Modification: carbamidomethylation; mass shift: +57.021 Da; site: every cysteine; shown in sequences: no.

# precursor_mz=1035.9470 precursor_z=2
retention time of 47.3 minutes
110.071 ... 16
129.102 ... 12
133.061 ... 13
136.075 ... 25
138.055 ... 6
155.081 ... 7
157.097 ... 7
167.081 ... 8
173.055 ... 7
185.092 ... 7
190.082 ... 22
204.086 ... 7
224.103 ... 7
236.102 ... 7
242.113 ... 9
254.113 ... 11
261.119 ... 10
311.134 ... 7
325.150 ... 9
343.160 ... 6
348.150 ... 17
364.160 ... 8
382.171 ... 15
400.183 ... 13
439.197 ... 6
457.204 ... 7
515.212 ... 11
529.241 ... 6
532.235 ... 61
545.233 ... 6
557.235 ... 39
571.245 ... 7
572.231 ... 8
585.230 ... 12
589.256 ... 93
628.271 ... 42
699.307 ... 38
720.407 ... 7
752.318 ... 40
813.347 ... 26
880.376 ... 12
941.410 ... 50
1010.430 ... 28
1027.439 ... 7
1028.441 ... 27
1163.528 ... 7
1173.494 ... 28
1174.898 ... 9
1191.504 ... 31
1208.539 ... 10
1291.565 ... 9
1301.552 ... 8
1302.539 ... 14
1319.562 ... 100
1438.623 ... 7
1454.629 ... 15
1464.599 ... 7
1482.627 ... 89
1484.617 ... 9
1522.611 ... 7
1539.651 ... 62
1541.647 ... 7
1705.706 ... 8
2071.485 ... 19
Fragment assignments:
133.061  y1
190.082  y2
261.119  y3
348.150  y4
532.235  y6
589.256  y7
752.318  y8
880.376  y9
557.235  b4
628.271  b5
699.307  b6
813.347  b7
941.410  b8
1028.441  b9
1191.504  b10
1319.562  b11
1482.627  b12
1539.651  b13
173.055  y2-NH3
515.212  y6-NH3
571.245  y7-H2O
572.231  y7-NH3
1010.430  b9-H2O
1173.494  b10-H2O
1301.552  b11-H2O
1302.539  b11-NH3
1522.611  b13-NH3
1705.706  b15-H2O
529.241  a4
1291.565  a11
1454.629  a12
155.081  internal-GP
157.097  internal-PS-CO
167.081  internal-PS-H2O
185.092  internal-PS
224.103  internal-GPS-H2O
242.113  internal-GPS
343.160  internal-PSSA
400.183  internal-PSSAG
110.071  immonium H
136.075  immonium Y
Peptide call: [Acetyl]-VDYHAANQSYQYGPSSAGN
Confidence: confident, 99%
Modifications: acetylation on the N-terminus | Monoisotopic mass: 2069.8715 Da | Error: +3.8 ppm | Matched intensity: 84% | Bonds covered: 14 of 18 | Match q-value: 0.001 | Protein: Alpha-actinin-4 (ACTN4, O43707) | Location: 2-20

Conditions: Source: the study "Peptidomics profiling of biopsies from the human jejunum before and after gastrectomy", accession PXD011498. The sample was obtained from Homo sapiens. Sample details: material: jejunum biopsy tissue; extract: peptides, guanidine HCl homogenate, acetonitrile precipitation, HLB solid phase extraction, reduced and alkylated. Digestion: none; peptides measured without protease treatment. The instrument used was Q Exactive.